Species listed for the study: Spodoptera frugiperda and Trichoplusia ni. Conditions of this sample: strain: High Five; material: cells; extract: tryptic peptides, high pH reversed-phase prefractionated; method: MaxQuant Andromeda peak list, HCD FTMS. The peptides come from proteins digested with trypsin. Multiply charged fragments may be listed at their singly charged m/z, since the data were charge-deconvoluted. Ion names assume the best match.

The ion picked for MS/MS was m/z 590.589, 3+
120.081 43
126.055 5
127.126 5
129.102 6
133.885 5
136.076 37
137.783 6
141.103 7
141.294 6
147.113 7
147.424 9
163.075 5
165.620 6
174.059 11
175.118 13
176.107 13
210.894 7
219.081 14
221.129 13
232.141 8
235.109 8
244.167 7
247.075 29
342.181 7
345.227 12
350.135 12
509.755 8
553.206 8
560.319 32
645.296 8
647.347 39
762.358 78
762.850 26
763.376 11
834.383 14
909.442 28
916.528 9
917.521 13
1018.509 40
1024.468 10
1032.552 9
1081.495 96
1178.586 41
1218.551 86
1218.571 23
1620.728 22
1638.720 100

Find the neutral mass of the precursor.
The calculation (m/z − 1.00728) × 3 returns 1768.745 Da.

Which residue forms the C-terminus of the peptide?
R, that is, arginine.

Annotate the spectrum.
y1 = 175.118; y2 = 232.141; y3 = 345.227; y5 = 560.319; y6 = 647.347; y8 = 909.442; y9 = 1024.468; y10 = 1081.495; y11 = 1218.551; y12++ = 645.296; y14++ = 762.358; y15 = 1638.720; b2 = 247.075; y15-H2O = 1620.728; b10-H2O++ = 553.206; a2 = 219.081; internal YA = 235.109; internal DYA = 350.135; imm. F = 120.081; imm. Y = 136.076

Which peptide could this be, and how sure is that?
MDYAAHGDFN[Deamidated]SSQLGR 0.98